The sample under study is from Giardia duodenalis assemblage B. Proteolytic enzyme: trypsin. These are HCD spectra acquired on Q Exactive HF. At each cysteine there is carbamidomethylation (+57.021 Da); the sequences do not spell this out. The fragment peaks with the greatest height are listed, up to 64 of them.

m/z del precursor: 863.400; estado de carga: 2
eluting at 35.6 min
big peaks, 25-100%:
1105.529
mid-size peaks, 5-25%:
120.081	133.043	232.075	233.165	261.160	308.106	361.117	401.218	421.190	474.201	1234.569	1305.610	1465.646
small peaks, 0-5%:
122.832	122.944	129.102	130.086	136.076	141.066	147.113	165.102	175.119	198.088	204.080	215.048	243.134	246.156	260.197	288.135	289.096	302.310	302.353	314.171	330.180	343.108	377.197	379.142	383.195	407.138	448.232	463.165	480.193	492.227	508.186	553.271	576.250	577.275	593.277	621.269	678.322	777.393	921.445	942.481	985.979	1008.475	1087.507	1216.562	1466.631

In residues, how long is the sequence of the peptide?
16 residues.

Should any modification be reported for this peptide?
No, there is none to report.

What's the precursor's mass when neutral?
1724.785 Da = 2 × (m/z − 1.00728).

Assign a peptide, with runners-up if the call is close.
LFCAEPSGSVTEAMAR
P(correct): 0.99

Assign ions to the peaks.
y1+ (175.12), y2+ (246.16), y3+ (377.20), y4+ (448.23), y5+ (577.28), y6+ (678.32), y7+ (777.39), y9+ (921.45), y10+ (1008.48), y11+ (1105.53), y11++ (553.27), y12+ (1234.57), y13+ (1305.61), y14+ (1465.65), b2+ (261.16), b3+ (421.19), b4+ (492.23), b5+ (621.27), y12-H2O+ (1216.56), a2+ (233.17), a5+ (593.28), internal-CA-CO (204.08), internal-CA (232.08), internal-FC (308.11), internal-CAE-H2O (343.11), internal-CAE (361.12), internal-FCA (379.14), internal-FCAE (508.19), imm F (120.08), imm C(cam) (133.04)

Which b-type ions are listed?
b2, b3, b4 and b5.

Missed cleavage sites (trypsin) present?
None present.